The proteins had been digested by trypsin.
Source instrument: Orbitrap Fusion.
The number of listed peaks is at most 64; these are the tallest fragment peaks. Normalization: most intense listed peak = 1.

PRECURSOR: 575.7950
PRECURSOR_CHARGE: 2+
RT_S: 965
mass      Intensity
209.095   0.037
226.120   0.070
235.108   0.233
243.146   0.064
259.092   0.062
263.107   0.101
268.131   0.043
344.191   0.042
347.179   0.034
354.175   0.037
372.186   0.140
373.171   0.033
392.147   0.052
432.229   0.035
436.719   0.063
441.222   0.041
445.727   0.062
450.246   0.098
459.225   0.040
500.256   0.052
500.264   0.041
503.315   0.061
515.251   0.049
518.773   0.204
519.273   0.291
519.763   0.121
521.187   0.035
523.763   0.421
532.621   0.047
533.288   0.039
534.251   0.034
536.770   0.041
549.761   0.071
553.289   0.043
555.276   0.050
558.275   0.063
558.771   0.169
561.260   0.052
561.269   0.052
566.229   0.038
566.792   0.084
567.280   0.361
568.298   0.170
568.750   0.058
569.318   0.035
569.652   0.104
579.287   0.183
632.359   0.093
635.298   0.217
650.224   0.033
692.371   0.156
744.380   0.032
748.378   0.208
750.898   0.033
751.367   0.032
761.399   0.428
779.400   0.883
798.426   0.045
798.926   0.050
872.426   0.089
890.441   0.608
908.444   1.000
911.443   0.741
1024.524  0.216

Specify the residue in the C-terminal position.
Arginine (R)

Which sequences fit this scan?
- NKESLEQFR, 99%

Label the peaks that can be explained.
m/z 226.120: b2-NH3
m/z 243.146: b2
m/z 344.191: a3
m/z 354.175: b3-H2O
m/z 372.186: b3
m/z 445.727: y7-H2O 2+
m/z 450.246: y3
m/z 459.225: b4
m/z 518.773: y8 2+
m/z 555.276: b5-NH3
m/z 561.269: y4-H2O
m/z 566.792: precursor-H2O 2+
m/z 567.280: precursor-NH3 2+
m/z 579.287: y4
m/z 692.371: y5
m/z 761.399: y6-H2O
m/z 779.400: y6
m/z 890.441: y7-H2O
m/z 908.444: y7

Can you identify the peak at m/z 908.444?
For m/z 908.444, the assignment is y7: the last 7 residues (ESLEQFR), charge 1+.

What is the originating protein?
Phenylalanine--tRNA ligase alpha subunit (pheS, A0AAC9GJ67, Flavobacterium anhuiense), residues 19 to 27.